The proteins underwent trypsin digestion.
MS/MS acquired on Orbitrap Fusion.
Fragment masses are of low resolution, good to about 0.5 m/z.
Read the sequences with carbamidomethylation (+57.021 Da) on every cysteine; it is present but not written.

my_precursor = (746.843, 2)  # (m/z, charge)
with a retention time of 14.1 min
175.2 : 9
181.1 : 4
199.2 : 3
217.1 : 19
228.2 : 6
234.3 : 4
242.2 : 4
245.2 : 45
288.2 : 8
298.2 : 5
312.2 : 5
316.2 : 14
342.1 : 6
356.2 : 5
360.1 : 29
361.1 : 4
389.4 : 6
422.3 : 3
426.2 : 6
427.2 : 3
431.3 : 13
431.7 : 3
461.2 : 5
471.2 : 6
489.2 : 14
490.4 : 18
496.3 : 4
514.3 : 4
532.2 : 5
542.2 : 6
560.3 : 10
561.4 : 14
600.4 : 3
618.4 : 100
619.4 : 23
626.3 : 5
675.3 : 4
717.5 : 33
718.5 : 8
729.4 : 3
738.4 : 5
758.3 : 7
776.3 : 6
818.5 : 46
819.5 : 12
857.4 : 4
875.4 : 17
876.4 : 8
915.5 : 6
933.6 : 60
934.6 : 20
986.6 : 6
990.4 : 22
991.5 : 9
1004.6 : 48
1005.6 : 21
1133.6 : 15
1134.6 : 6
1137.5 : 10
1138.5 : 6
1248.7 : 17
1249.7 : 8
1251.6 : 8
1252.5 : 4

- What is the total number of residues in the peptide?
  14 residues long.

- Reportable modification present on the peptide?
  No, none.

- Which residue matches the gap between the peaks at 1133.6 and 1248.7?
  The gap equals 115.1 and corresponds to aspartate (D), which has a residue mass of 115.0.

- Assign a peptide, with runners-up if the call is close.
  DEDEADTVGATTLR
Est. probability: 99%
Close rivals: none

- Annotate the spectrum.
  y1 175.2, a2 217.1, b2-NH3 228.2, b2 245.2, y2 288.2, b3-H2O 342.1, b3 360.1, b3 isotope 361.1, y3 389.4, a4 461.2, b4-H2O 471.2, b4 489.2, y4 490.4, a5 532.2, b5-H2O 542.2, b5 560.3, y5 561.4, y6-H2O 600.4, y6 618.4, y6 isotope 619.4, b6 675.3, y7 717.5, y7 isotope 718.5, b7-H2O 758.3, b7 776.3, y8 818.5, y8 isotope 819.5, b8-H2O 857.4, b8 875.4, b8 isotope 876.4, y9-H2O 915.5, y9 933.6, y9 isotope 934.6, y10-H2O 986.6, y10 1004.6, y10 isotope 1005.6, y11 1133.6, y11 isotope 1134.6, y12 1248.7, y12 isotope 1249.7